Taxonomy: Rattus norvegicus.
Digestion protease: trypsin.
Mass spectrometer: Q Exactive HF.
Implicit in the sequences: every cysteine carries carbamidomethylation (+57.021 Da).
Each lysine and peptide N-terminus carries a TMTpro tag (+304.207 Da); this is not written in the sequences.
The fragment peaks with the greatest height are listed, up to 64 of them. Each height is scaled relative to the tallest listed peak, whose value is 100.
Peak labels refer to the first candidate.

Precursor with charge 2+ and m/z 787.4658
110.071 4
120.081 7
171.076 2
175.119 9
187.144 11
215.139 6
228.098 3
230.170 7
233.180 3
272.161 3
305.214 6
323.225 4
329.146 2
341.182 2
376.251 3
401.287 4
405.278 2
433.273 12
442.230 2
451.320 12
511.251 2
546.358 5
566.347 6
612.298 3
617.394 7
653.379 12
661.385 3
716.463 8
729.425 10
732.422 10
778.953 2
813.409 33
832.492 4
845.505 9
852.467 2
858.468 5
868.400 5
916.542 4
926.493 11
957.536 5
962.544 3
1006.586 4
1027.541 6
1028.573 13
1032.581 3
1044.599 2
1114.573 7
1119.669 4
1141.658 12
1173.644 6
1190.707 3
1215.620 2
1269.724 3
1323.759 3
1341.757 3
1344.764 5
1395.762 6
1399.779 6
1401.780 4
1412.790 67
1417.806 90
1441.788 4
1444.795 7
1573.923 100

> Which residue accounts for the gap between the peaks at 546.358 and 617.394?
A gap of 71.036 fits alanine (A), residue mass 71.037.

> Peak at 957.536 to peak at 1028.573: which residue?
Observed difference: 71.037. Matching residue: alanine (A). Residue mass: 71.037.

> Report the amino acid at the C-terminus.
Residue: arginine (R).

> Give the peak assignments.
175.119 is y1 +R; 401.287 is y3 +IL; 729.425 is y6 +AQE; 858.468 is y7 +E; 957.536 is y8 +V; 1028.573 is y9 +A; 1141.658 is y10 +I; 433.273 is b1 +Q; 546.358 is b2 +I; 617.394 is b3 +A; 716.463 is b4 +V; 845.505 is b5 +E; 916.542 is b6 +A; 1044.599 is b7 +Q; 1173.644 is b8 +E; 405.278 is a1; 778.953 is precursor-NH3^2; 1573.923 is precursor; 305.214 is whole tag

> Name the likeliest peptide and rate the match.
  QIAVEAQEILR, 99%

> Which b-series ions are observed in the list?
b1, b2, b3, b4, b5, b6, b7 and b8.

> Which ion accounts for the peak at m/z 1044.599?
m/z 1044.599 is b7: the first 7 residues (QIAVEAQ), charge 1+.